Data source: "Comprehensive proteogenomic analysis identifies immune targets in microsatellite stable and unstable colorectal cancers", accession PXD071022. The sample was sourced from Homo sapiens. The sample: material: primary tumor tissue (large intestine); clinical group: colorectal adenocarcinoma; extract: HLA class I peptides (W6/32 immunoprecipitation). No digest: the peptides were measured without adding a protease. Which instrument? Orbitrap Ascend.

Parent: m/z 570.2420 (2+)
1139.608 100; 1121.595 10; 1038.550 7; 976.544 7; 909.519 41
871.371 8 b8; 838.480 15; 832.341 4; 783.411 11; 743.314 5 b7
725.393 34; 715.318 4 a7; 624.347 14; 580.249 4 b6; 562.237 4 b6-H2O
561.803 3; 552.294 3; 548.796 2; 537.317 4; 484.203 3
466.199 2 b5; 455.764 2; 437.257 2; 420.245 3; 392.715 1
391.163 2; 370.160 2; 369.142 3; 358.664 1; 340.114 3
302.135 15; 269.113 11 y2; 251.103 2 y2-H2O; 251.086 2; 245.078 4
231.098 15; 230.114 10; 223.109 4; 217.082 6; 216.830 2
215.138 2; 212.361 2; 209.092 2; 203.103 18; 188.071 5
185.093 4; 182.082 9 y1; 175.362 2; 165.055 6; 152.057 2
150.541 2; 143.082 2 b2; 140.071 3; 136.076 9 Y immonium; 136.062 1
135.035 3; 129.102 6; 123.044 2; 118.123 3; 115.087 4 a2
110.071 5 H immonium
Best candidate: AAADHNYQSY (90%)
Formula: C49H66N14O18 | Calculated mass: 1138.4680 Da | Intensity explained: 15% | Bond coverage: 6 of 9 | Order not shown by the fragments: A3-H5
Looks chimeric with: TEALTSAKRY (2+), giving b2 231.098, b3 302.135, y4 537.317, y5 624.347, y6 725.393, y7 838.480, y8 909.519